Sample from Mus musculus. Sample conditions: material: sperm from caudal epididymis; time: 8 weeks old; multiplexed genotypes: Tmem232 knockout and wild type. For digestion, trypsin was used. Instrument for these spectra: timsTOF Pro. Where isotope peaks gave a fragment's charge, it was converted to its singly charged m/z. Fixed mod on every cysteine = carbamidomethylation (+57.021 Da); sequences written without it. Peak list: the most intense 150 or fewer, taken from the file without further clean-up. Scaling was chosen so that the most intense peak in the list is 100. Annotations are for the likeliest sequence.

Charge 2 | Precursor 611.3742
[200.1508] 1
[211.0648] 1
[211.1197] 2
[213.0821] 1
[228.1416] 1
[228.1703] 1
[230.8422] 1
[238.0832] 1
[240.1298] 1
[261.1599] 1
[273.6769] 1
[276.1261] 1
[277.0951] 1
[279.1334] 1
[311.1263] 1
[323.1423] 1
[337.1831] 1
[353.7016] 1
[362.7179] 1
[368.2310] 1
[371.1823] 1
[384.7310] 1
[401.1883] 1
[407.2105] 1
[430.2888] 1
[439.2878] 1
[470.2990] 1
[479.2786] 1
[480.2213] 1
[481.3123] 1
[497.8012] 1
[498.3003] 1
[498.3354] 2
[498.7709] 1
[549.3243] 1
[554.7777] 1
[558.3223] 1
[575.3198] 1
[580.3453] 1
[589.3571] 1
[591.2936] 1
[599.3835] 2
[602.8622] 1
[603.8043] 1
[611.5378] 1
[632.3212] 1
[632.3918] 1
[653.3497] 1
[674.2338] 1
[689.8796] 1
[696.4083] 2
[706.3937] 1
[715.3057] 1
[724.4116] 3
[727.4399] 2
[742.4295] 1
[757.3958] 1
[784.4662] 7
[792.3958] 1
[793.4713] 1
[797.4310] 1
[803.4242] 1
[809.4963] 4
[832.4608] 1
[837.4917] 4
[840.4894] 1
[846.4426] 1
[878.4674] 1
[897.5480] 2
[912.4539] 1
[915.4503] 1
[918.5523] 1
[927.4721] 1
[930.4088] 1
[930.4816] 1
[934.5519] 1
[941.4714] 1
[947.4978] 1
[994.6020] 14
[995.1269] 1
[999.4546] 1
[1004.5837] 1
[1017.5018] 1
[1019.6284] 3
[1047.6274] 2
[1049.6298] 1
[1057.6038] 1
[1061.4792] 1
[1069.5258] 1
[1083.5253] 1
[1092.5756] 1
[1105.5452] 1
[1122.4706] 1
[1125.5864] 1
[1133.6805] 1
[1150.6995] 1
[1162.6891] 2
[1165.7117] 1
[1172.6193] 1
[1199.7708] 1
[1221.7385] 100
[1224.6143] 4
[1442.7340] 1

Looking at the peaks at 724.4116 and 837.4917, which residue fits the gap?
gap=113.0801; residue=leucine or isoleucine (L/I); residue mass=113.0841

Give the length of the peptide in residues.
Peptide length = 11 residues.

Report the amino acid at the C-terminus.
Arginine, R.

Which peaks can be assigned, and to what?
498.34 is y4+, 599.38 is y5+ +T, 727.44 is y6+ +Q, 784.47 is y7+ +G, 897.55 is y8+ +L, 994.60 is y9+ +P, 497.80 is y9++, 1150.70 is y10+ +R, 228.14 is b2+ +AR, 724.41 is b7+, 837.49 is b8+ +L, 934.55 is b9+ +P, 1047.63 is b10+ +L, 368.23 is y3-NH3+, 481.31 is y4-NH3+, 1133.68 is y10-NH3+, 211.12 is b2-NH3+, 706.39 is b7-H2O+, 353.70 is b7-H2O++, 200.15 is a2+, 696.41 is a7+, 809.50 is a8+, 1019.63 is a10+, 602.86 is parent-NH3++, 1221.74 is parent+, 498.30 is y9++ isotope

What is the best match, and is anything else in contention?
ARPLGQTLPLR
Reliability: 99%